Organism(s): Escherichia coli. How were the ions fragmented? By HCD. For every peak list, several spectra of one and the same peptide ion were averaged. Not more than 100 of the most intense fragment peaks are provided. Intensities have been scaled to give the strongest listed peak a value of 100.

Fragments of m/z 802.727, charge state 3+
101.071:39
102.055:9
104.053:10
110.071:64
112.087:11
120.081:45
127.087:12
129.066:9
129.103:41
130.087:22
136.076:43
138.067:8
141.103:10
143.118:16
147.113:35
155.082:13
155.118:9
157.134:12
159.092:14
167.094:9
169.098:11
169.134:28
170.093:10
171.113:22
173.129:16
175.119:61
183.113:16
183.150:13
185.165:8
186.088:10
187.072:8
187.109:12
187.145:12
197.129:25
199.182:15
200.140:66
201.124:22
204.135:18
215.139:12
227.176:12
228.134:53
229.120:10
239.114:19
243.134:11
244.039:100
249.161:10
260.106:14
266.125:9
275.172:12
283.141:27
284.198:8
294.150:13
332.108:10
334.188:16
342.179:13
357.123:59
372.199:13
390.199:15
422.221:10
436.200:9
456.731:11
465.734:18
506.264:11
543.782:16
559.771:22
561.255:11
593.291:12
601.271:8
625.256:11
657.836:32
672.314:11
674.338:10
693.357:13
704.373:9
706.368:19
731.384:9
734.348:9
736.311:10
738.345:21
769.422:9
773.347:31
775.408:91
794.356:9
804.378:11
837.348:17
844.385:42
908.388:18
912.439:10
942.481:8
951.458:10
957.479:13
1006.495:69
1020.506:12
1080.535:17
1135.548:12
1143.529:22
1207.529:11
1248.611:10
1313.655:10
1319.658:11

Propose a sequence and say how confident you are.
PVHQMLHSVGLDALATANDM[Oxidation]NR - confident

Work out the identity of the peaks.
Q immonium at 101.071; M immonium at 104.053; H immonium at 110.071; R-NH3 immonium at 112.087; a2+ at 169.134; y1+ at 175.119; b2+ at 197.129; b3+ at 334.188; y3-CH4SO+ at 372.199; b7++ at 422.221; y3+ at 436.200; b8-H2O++ at 456.731; b8++ at 465.734; b9-H2O++ at 506.264; b10++ at 543.782; b5+ at 593.291; y5-CH4SO+ at 601.271; b12++ at 657.836; y6-CH4SO+ at 672.314; b13++ at 693.357; b6+ at 706.368; y6+ at 736.311; y7-CH4SO+ at 773.347; y7+ at 837.348; y8-CH4SO+ at 844.385; y8+ at 908.388; b8-H2O+ at 912.439; y9-CH4SO+ at 957.479; y11-CH4SO+ at 1143.529; y11+ at 1207.529; y13-CH4SO+ at 1313.655

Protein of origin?
Sulfite reductase [NADPH] hemoprotein beta-component (cysI, P17846), residues 132 to 153.

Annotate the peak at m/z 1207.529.
Assignment for m/z 1207.529: y11+, i.e. the last 11 residues (DALATANDMNR), charge 1+.

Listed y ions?
y1, y3, y6, y7, y8 and y11.